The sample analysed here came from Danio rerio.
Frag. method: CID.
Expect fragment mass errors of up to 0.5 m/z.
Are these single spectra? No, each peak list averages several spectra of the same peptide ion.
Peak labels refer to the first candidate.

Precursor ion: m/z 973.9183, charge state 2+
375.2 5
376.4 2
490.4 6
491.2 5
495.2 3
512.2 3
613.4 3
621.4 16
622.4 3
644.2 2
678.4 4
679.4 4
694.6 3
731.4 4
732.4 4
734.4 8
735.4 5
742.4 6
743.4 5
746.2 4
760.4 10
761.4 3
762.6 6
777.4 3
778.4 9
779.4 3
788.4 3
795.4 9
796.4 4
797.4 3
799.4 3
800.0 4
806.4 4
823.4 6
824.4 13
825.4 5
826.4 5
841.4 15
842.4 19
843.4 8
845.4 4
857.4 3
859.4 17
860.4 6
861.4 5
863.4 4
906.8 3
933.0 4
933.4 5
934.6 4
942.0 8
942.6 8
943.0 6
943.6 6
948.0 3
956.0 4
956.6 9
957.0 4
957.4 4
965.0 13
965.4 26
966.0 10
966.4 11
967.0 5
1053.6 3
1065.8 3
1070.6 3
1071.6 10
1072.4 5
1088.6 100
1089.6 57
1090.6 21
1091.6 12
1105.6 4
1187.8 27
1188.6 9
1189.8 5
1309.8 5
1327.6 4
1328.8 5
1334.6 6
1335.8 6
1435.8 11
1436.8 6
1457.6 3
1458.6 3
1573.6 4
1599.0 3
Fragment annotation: y(3) at 375.2; y(4) at 490.4; b(4)-NH3 at 495.2; b(5) at 613.4; y(5) at 621.4; y(5) M+1 at 622.4; y(6) at 734.4; y(6) M+1 at 735.4; b(6)-H2O at 742.4; b(6) at 760.4; b(6) M+1 at 761.4; y(13) 2+ at 800.0; b(7)-H2O at 841.4; b(7)-NH3 at 842.4; b(7)-NH3 M+1 at 843.4; b(7) at 859.4; b(7) M+1 at 860.4; y(7) at 863.4; b(8) at 956.6; precursor-H2O 2+ at 965.0; y(9)-H2O at 1070.6; y(9)-NH3 at 1071.6; y(9)-NH3 M+1 at 1072.4; y(9) at 1088.6; y(9) M+1 at 1089.6; y(10) at 1187.8; y(12) at 1435.8; y(12) M+1 at 1436.8
What it could be:
- M(+15.99)SNYTM(+15.99)VPQEIMDNNK (confidence 0.99)
Mods: oxidation on M1 and oxidation on M6 | Elemental formula: C79H127N21O30S3 | Explained intensity: 53% | Backbone bonds with an ion: 11 of 15 | Order taken from the database: M1-N3, N14-K16